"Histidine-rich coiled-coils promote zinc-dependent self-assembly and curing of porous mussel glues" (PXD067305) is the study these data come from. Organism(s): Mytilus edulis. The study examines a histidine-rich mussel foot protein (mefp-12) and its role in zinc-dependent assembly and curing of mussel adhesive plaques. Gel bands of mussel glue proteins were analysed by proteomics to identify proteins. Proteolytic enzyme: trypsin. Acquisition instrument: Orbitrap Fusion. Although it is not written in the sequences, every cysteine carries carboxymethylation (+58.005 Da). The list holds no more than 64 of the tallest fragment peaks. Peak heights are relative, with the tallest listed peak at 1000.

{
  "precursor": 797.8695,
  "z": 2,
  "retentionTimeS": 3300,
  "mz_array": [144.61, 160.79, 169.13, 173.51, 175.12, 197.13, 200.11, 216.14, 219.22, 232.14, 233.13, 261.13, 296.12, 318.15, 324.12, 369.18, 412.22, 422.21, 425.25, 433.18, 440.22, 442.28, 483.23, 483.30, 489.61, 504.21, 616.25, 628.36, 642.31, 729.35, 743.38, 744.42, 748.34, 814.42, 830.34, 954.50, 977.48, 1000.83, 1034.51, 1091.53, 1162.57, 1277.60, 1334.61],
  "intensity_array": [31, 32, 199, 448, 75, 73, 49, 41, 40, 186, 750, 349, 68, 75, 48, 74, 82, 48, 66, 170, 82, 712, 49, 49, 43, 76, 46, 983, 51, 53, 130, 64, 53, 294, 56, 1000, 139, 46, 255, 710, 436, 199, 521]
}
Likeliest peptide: M(ox)LGDAGGYADWPIGR
Chance of being right: 0.99
Modifications: oxidation on M1 | Elemental formula: C70H103N19O22S | Precursor mass error: -0.1 ppm | Intensity explained: 71% | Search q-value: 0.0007 | Measured neutral mass: 1593.724 Da | Residues the ladder does not order: M1-L2, P12-I13
Assigned peaks: 175.12 -> y1 | 197.13 -> b2-CH4SO | 232.14 -> y2 | 233.13 -> a2 | 261.13 -> b2 | 318.15 -> b3 | 369.18 -> b4-CH4SO | 425.25 -> y4-NH3 | 433.18 -> b4 | 440.22 -> b5-CH4SO | 442.28 -> y4 | 504.21 -> b5 | 628.36 -> y5 | 743.38 -> y6 | 814.42 -> y7 | 977.48 -> y8 | 1034.51 -> y9 | 1091.53 -> y10 | 1162.57 -> y11 | 1277.60 -> y12 | 1334.61 -> y13